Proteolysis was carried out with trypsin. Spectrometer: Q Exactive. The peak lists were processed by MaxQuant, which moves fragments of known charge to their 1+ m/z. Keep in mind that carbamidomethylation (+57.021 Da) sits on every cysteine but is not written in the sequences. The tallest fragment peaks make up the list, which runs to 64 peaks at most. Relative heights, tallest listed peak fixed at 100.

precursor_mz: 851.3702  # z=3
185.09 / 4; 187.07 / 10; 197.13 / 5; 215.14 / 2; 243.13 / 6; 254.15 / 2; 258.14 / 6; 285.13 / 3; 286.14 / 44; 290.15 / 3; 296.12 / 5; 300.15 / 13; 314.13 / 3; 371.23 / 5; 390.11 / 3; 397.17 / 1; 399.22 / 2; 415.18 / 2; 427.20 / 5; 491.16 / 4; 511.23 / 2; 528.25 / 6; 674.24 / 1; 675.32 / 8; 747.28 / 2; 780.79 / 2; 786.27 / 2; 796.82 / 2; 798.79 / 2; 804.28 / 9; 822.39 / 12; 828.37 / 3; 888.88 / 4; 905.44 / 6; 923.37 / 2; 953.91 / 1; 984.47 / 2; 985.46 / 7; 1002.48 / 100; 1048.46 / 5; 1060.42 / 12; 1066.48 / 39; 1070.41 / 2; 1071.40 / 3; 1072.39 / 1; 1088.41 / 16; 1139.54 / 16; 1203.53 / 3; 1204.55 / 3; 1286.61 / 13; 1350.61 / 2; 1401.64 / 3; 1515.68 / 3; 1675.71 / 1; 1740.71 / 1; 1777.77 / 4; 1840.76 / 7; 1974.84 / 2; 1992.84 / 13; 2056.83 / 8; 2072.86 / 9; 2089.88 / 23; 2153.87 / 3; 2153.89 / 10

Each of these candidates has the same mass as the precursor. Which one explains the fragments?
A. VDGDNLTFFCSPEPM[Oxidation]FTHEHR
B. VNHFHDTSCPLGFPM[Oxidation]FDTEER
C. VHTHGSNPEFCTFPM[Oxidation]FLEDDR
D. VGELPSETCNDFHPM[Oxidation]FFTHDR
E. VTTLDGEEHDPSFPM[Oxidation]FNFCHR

VGELPSETCNDFHPM[Oxidation]FFTHDR, choice D.

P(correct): 99%
Assigned peaks:
* 1002.48 = y8-CH4SO
* 286.14 = b3
* 1066.48 = y8
* 2089.88 = y17-CH4SO
* 1139.54 = y9-CH4SO
* 300.15 = internal-GEL
* 1286.61 = y10-CH4SO
* 1992.84 = y16-CH4SO
* 822.39 = y6
* 2056.83 = y16
* 675.32 = y5
* 1840.76 = y14
* 258.14 = a3
* 528.25 = y4
* 427.20 = y3
* 296.12 = internal-PSE-H2O
* 371.23 = a4
* 1048.46 = y8-H2O
* 491.16 = internal-TCND
* 1203.53 = y9
* 2153.87 = y17
* 390.11 = internal-CND
* 314.13 = internal-PSE
* 1515.68 = y12-CH4SO
* 290.15 = y2
* 399.22 = b4
* 415.18 = internal-PSET
* 511.23 = y4-NH3
* 1350.61 = y10
* 1675.71 = y13-CH4SO